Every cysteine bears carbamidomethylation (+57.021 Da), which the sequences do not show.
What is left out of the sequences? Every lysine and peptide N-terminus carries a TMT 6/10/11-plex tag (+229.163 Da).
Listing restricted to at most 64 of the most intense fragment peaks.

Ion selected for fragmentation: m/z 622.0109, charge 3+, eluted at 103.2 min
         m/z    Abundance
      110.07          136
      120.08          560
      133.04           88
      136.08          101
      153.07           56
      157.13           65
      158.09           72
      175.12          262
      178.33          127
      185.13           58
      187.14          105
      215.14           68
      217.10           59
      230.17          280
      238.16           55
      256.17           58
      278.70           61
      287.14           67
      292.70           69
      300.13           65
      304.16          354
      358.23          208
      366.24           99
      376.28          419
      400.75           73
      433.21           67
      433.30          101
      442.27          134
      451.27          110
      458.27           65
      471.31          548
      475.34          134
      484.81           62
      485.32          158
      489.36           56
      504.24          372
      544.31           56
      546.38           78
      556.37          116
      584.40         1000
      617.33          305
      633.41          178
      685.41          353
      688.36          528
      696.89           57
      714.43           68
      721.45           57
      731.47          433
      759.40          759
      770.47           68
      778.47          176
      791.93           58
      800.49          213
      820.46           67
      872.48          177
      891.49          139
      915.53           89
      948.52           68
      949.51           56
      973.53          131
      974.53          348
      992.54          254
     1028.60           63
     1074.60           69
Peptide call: QLIFCTLAALAEER
Match confidence: 0.99
Precursor error: -1.0 ppm | Explained intensity: 64% | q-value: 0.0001 | Protein match: tRNA (guanine(27)-N(2))-dimethyltransferase (TRMT1L, Q7Z2T5) | Residues whose order the peaks leave open: none
Peak assignments:
120.08	immonium F
133.04	immonium C(cam)
157.13	int. LA-CO
158.09	y1-NH3
175.12	y1
185.13	int. LA
187.14	int. TL-CO
215.14	int. TL
230.17	tag ion
256.17	int. LAA
287.14	y2-NH3
304.16	y2
358.23	b1
433.21	y3
471.31	b2
504.24	y4
584.40	b3
617.33	y5
688.36	y6
731.47	b4
759.40	y7
872.48	y8
891.49	b5
973.53	y9
974.53	b6-H2O
992.54	b6

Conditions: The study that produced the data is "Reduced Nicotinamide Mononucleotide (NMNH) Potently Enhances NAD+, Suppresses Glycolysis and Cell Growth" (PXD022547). The sample derives from Homo sapiens. Proteolysis was carried out with trypsin. MS/MS on Orbitrap Fusion Lumos, fragmentation by HCD.